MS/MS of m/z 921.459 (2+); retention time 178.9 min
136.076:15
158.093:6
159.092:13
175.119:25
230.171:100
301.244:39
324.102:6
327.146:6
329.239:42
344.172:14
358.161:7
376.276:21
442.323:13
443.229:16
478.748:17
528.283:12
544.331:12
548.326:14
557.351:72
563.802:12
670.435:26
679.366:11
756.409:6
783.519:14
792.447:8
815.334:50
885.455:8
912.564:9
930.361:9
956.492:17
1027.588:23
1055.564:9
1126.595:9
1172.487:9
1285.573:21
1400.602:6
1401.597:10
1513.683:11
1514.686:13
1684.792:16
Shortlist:
  [+229.1629]-VLDILEDYC[+57.0215]MWR 99%
Mods: a TMT 6/10/11-plex tag on the N-terminus and carbamidomethylation on C9 | Molecular formula: C80[13C]4H129N18[15N]O23S2 | Calculated monoisotopic mass: 1840.9055 Da | Bond coverage: 8 of 11 | Organism: Homo sapiens | Observed mass: 1840.903 Da | Order not fixed by the main ion series: Y8-W11
Identified fragments:
136.076  imm Y
158.093  y1-NH3
159.092  imm W
175.119  y1
230.171  cleaved tag
301.244  a1
324.102  internal-YC[+57.0215]
329.239  b1
344.172  y2-NH3
358.161  internal-LED
442.323  b2
557.351  b3
670.435  b4
783.519  b5
815.334  y5
912.564  b6
930.361  y6
1027.588  b7
1172.487  y8
1285.573  y9
1400.602  y10
1401.597  y10 isotope
1513.683  y11
1514.686  y11 isotope

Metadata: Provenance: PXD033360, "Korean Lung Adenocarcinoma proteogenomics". The origin of the sample is Homo sapiens. The sample: material: lung tissue; clinical group: never-smoker lung adenocarcinoma without EGFR or ALK alteration; extract: tryptic peptides, high-pH reversed-phase fraction, global proteome; fraction: 5. Enzyme: trypsin. Instrument: Q Exactive; fragmentation: HCD.